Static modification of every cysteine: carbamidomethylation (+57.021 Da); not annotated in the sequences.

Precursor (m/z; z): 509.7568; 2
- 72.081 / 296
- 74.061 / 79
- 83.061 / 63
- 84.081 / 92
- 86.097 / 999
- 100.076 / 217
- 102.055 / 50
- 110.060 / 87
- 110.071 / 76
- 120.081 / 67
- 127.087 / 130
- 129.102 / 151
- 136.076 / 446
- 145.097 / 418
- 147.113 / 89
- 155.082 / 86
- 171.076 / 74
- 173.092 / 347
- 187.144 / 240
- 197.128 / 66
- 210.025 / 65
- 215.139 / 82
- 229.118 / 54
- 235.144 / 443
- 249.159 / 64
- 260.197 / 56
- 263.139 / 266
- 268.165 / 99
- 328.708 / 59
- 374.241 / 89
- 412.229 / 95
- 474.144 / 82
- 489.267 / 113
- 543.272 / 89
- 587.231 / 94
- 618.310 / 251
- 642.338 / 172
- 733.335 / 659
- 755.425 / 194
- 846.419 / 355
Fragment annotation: 74.06: imm(T) | 84.08: imm(K-17) | 86.10: imm(L/I) | 102.06: imm(E) | 129.10: y1-18 | 145.10: a2 | 147.11: y1 | 155.08: b2-18 | 173.09: b2 | 187.14: TL-28 internal | 197.13: TL-18 internal | 215.14: TL internal | 229.12: LD internal | 260.20: y2 | 268.17: b3-18 | 374.24: y3 | 474.14: DEDN internal | 489.27: y4 | 618.31: y5 | 733.34: y6 | 846.42: y7
Assignment: ATLDEDNLK
Conf.: 99%
PTMs: none | Molecular formula: C42H71N11O18 | Monoisotopic mass: 1017.4979 Da | Mass error: +1.2 ppm | Cleavages seen: 7 of 8 | Protein match: Heat shock 70 kDa protein cognate 4 (Hsc70-4, P11147) | Measured neutral mass: 1017.499 Da
Probable co-eluting peptide: VYIVMHQK, 2+, precursor 509.28. Ions: 263.14: b2 | 412.23: y3 | 543.27: y4 | 642.34: y5 | 755.43: y6

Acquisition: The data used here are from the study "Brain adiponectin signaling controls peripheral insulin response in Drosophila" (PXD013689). Organism: Drosophila melanogaster. Conditions of this sample: material: whole larvae lysate; extract: anti-Myc immunoprecipitation. Enzymatic digestion was performed using trypsin. Spectrometer: Q Exactive.